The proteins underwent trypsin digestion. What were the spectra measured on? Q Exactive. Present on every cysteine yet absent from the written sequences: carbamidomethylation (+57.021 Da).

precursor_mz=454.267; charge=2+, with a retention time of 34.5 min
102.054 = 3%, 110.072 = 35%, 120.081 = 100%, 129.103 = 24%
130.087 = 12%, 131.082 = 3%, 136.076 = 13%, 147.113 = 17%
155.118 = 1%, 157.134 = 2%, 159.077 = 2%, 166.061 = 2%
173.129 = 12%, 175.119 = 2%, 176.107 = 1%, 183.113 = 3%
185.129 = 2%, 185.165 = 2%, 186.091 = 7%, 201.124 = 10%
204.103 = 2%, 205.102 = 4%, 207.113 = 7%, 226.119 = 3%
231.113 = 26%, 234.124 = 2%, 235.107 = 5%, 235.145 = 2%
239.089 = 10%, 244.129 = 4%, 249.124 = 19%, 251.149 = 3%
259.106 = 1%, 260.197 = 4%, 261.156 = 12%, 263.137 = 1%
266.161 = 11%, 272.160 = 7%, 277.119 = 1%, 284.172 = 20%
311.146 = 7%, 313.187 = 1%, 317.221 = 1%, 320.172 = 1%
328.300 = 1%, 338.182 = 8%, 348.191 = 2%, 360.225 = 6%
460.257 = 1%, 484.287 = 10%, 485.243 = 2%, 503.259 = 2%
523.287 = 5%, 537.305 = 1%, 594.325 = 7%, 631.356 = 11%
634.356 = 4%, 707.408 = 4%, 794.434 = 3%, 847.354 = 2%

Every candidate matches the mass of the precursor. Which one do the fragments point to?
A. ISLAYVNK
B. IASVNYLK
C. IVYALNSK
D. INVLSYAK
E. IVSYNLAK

A, sequence ISLAYVNK. A count of matched b and y ions gives 8 for A, 6 for B, 3 for C, 2 for D and 3 for E.

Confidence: 99%
Annotation: 129.10 is y1-18 | 130.09 is y1-17 | 136.08 is immonium Y | 147.11 is y1 | 173.13 is a2 | 183.11 is b2-18 | 201.12 is b2 | 244.13 is y2-17 | 261.16 is y2 | 272.16 is SLA internal | 348.19 is LAY internal | 360.23 is y3 | 523.29 is y4 | 594.33 is y5 | 707.41 is y6 | 794.43 is y7